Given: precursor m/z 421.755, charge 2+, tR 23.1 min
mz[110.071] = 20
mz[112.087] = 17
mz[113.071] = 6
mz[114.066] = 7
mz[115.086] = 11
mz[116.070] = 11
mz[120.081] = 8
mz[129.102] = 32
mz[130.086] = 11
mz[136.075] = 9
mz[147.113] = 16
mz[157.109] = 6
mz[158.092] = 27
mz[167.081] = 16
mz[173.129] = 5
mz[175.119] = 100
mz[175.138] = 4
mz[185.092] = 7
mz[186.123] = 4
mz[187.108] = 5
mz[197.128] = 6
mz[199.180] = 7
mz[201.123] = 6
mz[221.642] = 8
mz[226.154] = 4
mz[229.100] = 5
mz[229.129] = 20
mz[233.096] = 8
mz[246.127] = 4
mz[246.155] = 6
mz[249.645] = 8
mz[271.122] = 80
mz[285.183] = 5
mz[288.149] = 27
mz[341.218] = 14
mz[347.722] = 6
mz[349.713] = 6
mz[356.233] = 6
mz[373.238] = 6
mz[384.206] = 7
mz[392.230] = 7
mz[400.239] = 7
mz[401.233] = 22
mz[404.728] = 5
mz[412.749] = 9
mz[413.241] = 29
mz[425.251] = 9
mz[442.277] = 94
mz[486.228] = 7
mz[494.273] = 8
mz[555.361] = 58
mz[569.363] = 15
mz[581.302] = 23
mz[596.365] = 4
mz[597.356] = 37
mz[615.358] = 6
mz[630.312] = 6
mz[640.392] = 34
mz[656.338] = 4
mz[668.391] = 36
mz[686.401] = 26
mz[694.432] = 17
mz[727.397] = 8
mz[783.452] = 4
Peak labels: 175.12 = y1; 246.16 = y2; 442.28 = y4; 221.64 = y4^2+; 555.36 = y5; 356.23 = y6^2+; 288.15 = b2; 401.23 = b3; 249.65 = b4^2+; 597.36 = b5; 668.39 = b6; 157.11 = y1-H2O; 158.09 = y1-NH3; 229.13 = y2-NH3; 425.25 = y4-NH3; 694.43 = y6-NH3; 347.72 = y6-NH3^2+; 271.12 = b2-NH3; 384.21 = b3-NH3; 373.24 = a3; 640.39 = a6; 412.75 = parent-H2O^2+; 413.24 = parent-NH3^2+; 197.13 = int. PV; 112.09 = imm R-NH3
Matches:
- MRIPVAR, probability 0.98
Modifications: none | Theoretical neutral mass: 841.4956 Da | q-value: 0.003 | Measured neutral mass: 841.495 Da

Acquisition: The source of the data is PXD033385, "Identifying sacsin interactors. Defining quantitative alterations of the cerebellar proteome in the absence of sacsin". Species in the dataset: Homo sapiens and Mus musculus. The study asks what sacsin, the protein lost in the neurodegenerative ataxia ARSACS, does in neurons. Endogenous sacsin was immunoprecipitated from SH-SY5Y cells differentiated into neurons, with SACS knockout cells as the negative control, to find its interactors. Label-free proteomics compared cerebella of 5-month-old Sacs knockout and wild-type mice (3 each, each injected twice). Sample conditions: strain: C57BL/6; material: cerebellum; genotype: wild type; extract: whole tissue lysate (8 M urea); method: Orbitrap Exploris 480. Proteins were proteolysed with trypsin. The method of fragmentation was HCD.